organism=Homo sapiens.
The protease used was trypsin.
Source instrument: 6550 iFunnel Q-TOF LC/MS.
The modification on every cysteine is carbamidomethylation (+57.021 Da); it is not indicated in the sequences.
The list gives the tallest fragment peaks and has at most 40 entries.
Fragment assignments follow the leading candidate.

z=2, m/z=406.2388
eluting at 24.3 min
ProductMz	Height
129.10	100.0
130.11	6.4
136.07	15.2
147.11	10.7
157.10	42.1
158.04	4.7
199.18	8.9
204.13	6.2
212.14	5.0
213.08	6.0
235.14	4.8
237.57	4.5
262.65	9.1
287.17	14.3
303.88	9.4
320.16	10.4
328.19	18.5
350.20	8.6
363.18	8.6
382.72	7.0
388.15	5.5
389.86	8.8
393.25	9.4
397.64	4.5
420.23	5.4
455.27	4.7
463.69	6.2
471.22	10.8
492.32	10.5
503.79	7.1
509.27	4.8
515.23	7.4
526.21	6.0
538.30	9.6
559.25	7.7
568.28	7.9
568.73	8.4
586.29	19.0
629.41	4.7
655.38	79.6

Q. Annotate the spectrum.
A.
147.11: y1 +K
393.25: y3 +FV
492.32: y4 +V
655.38: y5 +Y
328.19: y5 2+
157.10: b2 +GV
320.16: b3 +Y
129.10: a2
509.27: int. VYVF
136.07: imm(Y)
130.11: a2 M+1

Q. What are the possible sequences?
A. GVYVFVK (confidence 90%)

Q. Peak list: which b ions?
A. b2 and b3.

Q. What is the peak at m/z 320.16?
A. What appears at m/z 320.16 is b3, namely the first 3 residues (GVY), charge 1+.